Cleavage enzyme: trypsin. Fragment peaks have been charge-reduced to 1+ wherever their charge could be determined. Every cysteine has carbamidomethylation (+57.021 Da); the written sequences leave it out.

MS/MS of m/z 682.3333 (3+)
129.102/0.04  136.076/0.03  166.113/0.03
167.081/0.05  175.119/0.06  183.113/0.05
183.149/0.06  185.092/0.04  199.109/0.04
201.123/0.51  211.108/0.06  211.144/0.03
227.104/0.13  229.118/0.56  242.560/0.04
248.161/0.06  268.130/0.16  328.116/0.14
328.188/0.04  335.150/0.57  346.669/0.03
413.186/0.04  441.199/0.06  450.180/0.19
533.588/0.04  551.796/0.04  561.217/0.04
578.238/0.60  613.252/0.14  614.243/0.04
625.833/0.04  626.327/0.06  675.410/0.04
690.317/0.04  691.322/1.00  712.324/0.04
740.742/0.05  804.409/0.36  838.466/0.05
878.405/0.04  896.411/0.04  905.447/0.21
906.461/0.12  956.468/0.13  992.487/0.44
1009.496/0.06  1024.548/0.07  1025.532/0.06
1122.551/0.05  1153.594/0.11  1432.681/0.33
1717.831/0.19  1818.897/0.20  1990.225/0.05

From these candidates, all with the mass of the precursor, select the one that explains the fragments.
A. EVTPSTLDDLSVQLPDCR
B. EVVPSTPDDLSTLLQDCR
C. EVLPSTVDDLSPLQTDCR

It is B, EVVPSTPDDLSTLLQDCR.

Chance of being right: 0.99
Matched peaks:
175.119 → y1 +R
335.150 → y2 +C
450.180 → y3 +D
578.238 → y4 +Q
691.322 → y5 +L
804.409 → y6 +L
905.447 → y7 +T
992.487 → y8 +S
1432.681 → y12
1717.831 → y15 +PST
229.118 → b2 +EV
328.188 → b3 +V
561.217 → y4-NH3
211.108 → b2-H2O
1122.551 → b11-H2O
201.123 → a2
167.081 → int. PS-H2O
185.092 → int. PS
199.109 → int. TP
328.116 → int. PDD
441.199 → int. PDDL
613.252 → int. PSTPDD